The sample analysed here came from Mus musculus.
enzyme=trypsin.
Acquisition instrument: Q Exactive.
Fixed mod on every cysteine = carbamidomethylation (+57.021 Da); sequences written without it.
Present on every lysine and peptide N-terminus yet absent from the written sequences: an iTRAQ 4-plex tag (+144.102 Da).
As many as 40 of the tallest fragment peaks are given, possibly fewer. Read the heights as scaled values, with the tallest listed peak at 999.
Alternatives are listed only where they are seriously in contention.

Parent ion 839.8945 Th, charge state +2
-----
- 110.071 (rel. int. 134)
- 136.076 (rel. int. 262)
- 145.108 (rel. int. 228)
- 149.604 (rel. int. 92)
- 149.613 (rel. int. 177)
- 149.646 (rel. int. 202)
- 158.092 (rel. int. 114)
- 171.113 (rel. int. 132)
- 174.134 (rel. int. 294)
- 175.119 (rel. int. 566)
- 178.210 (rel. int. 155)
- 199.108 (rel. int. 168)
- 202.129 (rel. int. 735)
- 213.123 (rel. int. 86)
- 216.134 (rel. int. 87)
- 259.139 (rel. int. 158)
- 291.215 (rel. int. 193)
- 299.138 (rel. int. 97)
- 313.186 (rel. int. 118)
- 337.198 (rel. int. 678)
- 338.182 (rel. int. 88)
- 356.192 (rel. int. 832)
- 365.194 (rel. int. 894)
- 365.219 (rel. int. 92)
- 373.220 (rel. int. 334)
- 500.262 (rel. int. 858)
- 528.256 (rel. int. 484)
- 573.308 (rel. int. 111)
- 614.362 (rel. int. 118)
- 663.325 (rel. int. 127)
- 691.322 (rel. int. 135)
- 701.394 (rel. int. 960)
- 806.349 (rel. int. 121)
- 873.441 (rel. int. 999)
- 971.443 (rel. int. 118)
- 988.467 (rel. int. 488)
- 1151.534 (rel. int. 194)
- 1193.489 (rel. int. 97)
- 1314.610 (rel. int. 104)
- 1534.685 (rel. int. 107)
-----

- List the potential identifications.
  GYYYN(deam)GDSAGLPTR (confidence 99%)

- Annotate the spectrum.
  175.12: y1
373.22: y3
614.36: y6
701.39: y7
873.44: y9
988.47: y10
1151.53: y11
1314.61: y12
202.13: b1
365.19: b2
528.26: b3
691.32: b4
806.35: b5
1193.49: b10
158.09: y1-NH3
259.14: y2-NH3
356.19: y3-NH3
971.44: y10-NH3
174.13: a1
337.20: a2
500.26: a3
663.33: a4
171.11: internal-GL
199.11: internal-PT
136.08: imm. Y
145.11: whole tag

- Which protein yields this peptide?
  Ubiquitin-like modifier-activating enzyme ATG7 (Atg7, Q9D906), residues 45 to 58.

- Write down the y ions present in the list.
  y1, y3, y6, y7, y9, y10, y11 and y12.